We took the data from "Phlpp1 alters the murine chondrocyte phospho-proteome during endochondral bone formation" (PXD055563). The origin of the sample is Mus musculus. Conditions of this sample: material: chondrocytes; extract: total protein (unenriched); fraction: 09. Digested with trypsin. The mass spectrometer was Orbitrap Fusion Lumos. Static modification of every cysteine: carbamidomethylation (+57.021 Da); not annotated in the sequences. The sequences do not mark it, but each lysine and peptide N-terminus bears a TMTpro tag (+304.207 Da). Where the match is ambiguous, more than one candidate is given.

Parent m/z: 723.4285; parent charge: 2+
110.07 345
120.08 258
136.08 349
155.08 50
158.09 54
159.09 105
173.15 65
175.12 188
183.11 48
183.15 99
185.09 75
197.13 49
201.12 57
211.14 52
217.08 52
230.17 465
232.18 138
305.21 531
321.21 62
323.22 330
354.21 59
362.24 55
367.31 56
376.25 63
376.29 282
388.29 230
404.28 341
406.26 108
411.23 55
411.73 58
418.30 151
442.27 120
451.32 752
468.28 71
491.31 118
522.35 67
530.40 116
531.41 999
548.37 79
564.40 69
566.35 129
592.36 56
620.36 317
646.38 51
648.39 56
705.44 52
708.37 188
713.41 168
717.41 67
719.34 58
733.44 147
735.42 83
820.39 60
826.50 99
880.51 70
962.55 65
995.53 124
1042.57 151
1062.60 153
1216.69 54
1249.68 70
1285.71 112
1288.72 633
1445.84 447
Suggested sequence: VSELFDK
Assignment confidence: 99%
Mods: only the fixed ones | Calculated mass: 1444.8423 Da | Explained intensity: 34% | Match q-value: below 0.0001 | Source protein: Sorting nexin-6 (Snx6, Q6P8X1) | Measured neutral mass: 1444.842 Da | Order not shown by the fragments: none
Fragment annotation:
- 120.08: imm(F)
- 305.21: cleaved tag
- 376.29: a1+
- 404.28: b1+
- 451.32: y1+
- 491.31: b2+
- 566.35: y2+
- 592.36: a3+
- 620.36: b3+
- 705.44: a4+
- 713.41: y3+
- 733.44: b4+
- 826.50: y4+
- 880.51: b5+
- 995.53: b6+
- 1042.57: y6+